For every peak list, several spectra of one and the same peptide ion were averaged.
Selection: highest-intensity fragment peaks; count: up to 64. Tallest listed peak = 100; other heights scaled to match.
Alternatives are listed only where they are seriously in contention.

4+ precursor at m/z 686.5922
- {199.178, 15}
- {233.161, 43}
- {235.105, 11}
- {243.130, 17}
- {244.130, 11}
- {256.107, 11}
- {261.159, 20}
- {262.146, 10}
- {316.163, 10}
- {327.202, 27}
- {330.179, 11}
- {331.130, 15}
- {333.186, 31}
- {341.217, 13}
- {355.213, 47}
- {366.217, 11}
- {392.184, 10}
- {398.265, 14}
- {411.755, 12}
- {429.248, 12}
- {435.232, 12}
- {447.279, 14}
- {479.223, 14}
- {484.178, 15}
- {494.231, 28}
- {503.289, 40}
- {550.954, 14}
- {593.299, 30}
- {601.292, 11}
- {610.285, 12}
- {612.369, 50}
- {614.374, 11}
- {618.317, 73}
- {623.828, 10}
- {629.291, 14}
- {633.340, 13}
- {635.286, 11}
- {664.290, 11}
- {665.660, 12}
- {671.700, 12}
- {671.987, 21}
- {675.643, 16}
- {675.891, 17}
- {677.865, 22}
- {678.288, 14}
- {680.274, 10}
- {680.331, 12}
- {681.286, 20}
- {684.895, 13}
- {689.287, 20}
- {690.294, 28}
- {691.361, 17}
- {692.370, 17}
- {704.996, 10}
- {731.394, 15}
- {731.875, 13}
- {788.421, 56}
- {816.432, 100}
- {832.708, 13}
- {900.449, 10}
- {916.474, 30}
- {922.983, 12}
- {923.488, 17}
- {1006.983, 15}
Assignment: VDKGLVPLAGSNNESWC[Carbamidomethyl]QGLDGLASR (very likely, 90%)
PTMs: carbamidomethylation on C17
Formula: C116H187N35O40S
Theoretical neutral mass: 2742.3395 Da
Share of listed intensity explained: 34%
Backbone bonds with an ion: 12 of 25
Residues whose order the peaks leave open: V1-V6, G10-N13, E14-C17, G22-L23, S25-R26
Peak annotations:
618.317	y6
788.421	y8
612.369	b6
355.213	b7++
503.289	y5
333.186	y3
916.474	y9
731.394	y7
1006.983	b19++
447.279	b9++
633.340	b13++
429.248	y4-NH3
411.755	b8++
601.292	y6-NH3
262.146	y2
316.163	y3-NH3

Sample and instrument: The biological material was derived from Zea mays. Tandem mass spectra were obtained by CID.